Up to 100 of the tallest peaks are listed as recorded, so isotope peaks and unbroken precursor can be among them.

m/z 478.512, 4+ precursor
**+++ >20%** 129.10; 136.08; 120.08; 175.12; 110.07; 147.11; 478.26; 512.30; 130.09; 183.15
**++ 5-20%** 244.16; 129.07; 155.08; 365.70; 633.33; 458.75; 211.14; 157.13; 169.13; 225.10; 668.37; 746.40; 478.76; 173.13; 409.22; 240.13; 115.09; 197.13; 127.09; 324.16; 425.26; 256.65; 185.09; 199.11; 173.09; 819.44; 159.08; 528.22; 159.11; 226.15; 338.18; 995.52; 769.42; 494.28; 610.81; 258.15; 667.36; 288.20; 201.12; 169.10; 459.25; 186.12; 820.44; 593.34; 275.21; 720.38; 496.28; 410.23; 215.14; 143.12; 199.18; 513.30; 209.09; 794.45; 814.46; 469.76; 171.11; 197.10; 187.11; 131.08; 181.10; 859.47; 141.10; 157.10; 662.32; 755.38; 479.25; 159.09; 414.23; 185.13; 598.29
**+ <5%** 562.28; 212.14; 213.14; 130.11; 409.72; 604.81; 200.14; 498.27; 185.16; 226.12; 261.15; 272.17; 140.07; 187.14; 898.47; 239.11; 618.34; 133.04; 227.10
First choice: VSHLRPEPPETGVSHLR [99%]
Molecular formula: C83H135N27O25; Calculated mass: 1910.0122 Da; Matched intensity: 27%; Bonds covered: 12 of 16
Interpreted peaks:
imm H: 110.07
a(2): 159.11
b(2)-H2O: 169.10
y(1): 175.12
b(2): 187.11
y(3)(2+): 213.14
TGV-H2O internal: 240.13
y(4)(2+): 256.65
TGV internal: 258.15
y(2): 288.20
b(3): 324.16
SHL internal: 338.18
y(3): 425.26
b(8)(2+): 458.75
b(8)(2+) iso1: 459.25
y(4)-H2O: 494.28
LRPE internal: 496.28
y(9)(2+): 498.27
y(4): 512.30
y(4) iso1: 513.30
b(5): 593.34
y(6): 668.37
y(7): 769.42
y(14)(2+): 794.45
b(7): 819.44
b(7) iso1: 820.44
y(8): 898.47
y(9): 995.52

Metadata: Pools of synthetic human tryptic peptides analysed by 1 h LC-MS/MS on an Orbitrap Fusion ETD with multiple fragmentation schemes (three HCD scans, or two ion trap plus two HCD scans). The sample: run type: standard. These are HCD spectra. Material: synthetic peptides.